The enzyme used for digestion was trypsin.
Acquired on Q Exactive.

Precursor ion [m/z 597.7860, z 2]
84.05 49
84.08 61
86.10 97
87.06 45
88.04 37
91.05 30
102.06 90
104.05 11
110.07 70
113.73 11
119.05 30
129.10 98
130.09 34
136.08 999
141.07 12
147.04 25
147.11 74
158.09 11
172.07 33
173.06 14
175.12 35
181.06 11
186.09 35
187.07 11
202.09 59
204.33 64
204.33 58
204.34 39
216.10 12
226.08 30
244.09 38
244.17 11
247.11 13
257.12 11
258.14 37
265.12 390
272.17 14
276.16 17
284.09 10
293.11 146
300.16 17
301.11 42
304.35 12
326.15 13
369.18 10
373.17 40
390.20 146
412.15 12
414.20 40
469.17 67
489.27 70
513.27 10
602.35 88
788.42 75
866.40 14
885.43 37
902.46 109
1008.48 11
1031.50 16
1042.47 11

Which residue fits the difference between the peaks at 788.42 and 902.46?
For a gap of 114.04, the match is asparagine (N), with residue mass 114.04.

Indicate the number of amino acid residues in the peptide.
Number of residues: 10.

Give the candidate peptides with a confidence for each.
1. YENGELVNEK, 0.99

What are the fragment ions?
84.05 -> immonium E-H2O, 84.08 -> immonium K-NH3, 86.10 -> immonium L/I, 87.06 -> immonium N, 102.06 -> immonium E, 129.10 -> y1-H2O, 130.09 -> y1-NH3, 136.08 -> immonium Y, 147.11 -> y1, 172.07 -> internal-NG, 187.07 -> internal-GE, 216.10 -> internal-EN-CO, 226.08 -> internal-EN-H2O, 244.09 -> internal-EN, 258.14 -> y2-H2O, 265.12 -> a2, 276.16 -> y2, 293.11 -> b2, 300.16 -> internal-GEL, 301.11 -> internal-ENG, 373.17 -> y3-NH3, 390.20 -> y3, 414.20 -> internal-NGEL, 489.27 -> y4, 602.35 -> y5, 788.42 -> y7, 885.43 -> y8-NH3, 902.46 -> y8, 1031.50 -> y9

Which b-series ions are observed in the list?
b2.

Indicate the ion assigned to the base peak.
m/z 136.08, ion immonium Y, the immonium ion of tyrosine.